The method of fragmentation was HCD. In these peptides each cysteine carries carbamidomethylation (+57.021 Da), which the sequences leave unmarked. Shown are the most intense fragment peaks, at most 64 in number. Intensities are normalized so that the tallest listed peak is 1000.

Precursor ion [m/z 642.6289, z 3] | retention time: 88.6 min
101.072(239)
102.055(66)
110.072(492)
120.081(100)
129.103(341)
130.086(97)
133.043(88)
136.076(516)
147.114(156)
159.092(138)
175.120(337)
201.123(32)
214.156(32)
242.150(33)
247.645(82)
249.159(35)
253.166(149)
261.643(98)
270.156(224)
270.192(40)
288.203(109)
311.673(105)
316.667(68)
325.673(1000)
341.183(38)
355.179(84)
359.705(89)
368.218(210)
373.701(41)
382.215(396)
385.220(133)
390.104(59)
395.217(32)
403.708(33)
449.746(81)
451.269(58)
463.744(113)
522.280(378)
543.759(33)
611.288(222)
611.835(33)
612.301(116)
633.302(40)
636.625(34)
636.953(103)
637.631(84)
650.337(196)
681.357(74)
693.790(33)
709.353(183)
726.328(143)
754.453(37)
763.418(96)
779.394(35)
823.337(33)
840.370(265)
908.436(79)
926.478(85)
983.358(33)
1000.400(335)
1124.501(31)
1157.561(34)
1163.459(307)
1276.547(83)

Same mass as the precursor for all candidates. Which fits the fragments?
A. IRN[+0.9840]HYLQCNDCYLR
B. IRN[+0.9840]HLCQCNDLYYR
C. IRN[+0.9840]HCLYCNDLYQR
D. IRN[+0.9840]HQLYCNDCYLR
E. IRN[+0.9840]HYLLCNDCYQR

Option D, IRN[+0.9840]HQLYCNDCYLR. Per candidate, the matched b and y ions number 14 for A, 5 for B, 5 for C, 20 for D and 5 for E.

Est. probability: 99%
What each peak is:
325.673 b5++
136.076 imm Y
110.072 imm H
382.215 b6++
522.280 b4
175.120 y1
1000.400 y7
1163.459 y8
840.370 y6
101.072 imm Q
611.288 y4
650.337 b5
253.166 b2-NH3
726.328 y5
385.220 b3
463.744 b7++
288.203 y2
636.953 precursor-NH3+++
261.643 b4++
763.418 b6
133.043 imm C(cam)
926.478 b7
1276.547 y9
316.667 b5-H2O++
451.269 y3
373.701 b6-NH3++
270.192 b2
633.302 b5-NH3
636.625 precursor-H2O+++
693.790 y10-H2O++
823.337 y6-NH3
543.759 b8++
242.150 int QL
983.358 y7-NH3
214.156 int QL-CO